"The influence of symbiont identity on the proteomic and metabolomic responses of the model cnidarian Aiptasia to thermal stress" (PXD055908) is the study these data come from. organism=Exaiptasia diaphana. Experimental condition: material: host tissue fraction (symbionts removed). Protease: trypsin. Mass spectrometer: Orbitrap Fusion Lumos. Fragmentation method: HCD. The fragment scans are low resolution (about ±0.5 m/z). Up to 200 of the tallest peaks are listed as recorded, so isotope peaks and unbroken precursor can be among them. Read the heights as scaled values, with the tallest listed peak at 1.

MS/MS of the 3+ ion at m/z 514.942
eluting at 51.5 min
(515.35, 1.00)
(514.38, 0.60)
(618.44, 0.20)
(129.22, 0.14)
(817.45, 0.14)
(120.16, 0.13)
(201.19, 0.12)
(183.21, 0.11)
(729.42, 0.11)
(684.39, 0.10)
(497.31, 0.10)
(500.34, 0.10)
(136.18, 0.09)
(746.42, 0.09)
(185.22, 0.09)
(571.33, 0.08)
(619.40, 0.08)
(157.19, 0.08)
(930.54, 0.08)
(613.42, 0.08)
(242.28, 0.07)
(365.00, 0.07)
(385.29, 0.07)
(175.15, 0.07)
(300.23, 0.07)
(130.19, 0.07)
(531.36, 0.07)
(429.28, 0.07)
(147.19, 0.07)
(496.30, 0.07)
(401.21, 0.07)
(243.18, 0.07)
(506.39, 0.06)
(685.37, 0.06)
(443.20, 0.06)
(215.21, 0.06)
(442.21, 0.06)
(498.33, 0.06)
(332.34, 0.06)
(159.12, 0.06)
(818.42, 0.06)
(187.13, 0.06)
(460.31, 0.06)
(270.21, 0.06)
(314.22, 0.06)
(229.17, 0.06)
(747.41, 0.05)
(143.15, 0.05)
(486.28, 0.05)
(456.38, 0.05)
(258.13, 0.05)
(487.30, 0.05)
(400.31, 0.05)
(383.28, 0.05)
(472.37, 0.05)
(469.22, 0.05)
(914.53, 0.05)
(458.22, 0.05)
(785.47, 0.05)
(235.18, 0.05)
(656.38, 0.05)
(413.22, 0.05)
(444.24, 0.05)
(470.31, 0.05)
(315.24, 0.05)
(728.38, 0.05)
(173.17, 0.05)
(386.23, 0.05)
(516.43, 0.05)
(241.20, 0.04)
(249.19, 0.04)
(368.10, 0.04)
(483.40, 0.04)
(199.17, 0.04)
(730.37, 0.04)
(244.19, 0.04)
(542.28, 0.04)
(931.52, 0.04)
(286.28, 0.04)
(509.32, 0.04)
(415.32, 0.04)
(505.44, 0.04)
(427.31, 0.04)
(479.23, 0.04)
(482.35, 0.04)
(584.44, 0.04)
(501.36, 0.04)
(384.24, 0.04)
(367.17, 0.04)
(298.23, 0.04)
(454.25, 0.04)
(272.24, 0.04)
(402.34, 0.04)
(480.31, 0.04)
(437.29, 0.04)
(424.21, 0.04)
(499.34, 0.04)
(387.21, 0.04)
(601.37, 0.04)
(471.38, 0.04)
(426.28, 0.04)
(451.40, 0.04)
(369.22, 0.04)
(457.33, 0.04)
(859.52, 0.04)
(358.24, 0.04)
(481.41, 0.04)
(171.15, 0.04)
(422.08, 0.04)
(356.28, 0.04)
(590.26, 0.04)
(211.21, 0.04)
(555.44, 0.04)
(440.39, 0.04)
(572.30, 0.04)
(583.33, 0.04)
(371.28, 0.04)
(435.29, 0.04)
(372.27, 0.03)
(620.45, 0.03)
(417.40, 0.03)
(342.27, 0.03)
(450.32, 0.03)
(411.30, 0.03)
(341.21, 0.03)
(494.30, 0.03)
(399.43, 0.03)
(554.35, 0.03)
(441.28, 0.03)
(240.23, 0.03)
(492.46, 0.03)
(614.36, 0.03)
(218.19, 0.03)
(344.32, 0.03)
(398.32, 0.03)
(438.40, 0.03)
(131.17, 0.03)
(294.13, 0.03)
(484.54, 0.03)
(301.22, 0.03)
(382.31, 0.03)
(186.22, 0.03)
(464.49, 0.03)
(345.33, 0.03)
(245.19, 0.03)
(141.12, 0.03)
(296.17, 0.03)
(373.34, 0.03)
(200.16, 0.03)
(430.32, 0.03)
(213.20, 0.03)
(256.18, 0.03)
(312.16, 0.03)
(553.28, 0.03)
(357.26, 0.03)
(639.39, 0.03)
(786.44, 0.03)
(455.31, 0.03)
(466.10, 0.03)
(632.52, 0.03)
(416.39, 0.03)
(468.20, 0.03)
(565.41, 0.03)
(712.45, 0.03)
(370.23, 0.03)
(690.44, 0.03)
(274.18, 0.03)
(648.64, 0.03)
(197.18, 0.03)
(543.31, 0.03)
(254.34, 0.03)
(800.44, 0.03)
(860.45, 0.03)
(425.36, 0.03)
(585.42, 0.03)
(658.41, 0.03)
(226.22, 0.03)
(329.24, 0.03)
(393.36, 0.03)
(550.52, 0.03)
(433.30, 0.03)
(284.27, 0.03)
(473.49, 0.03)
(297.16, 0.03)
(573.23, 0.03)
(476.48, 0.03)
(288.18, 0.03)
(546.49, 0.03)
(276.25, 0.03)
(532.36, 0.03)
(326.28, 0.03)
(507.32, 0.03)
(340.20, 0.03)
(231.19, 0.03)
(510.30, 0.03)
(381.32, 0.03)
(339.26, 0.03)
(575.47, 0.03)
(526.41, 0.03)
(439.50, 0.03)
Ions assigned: 147.19 is y1, 218.19 is y2, 332.34 is y3, 460.31 is y4, 531.36 is y5, 618.44 is y6, 746.42 is y7, 859.52 is y8, 930.54 is y9, 185.22 is b2, 300.23 is b3, 413.22 is b4, 613.42 is b6, 684.39 is b7, 129.22 is y1-H2O, 157.19 is a2, 532.36 is y5 isotope, 614.36 is b6 isotope, 619.40 is y6 isotope, 747.41 is y7 isotope, 931.52 is y9 isotope
Candidate peptides:
- IADLEAALQSAQNAK [99%]
Formula: C65H111N19O24 | Bonds covered: 12 of 14 | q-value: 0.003 | Protein: Uncharacterized protein (A0A913WWE5) | Measured neutral mass: 1541.804 Da | Order taken from the database: I1-A2, E5-A6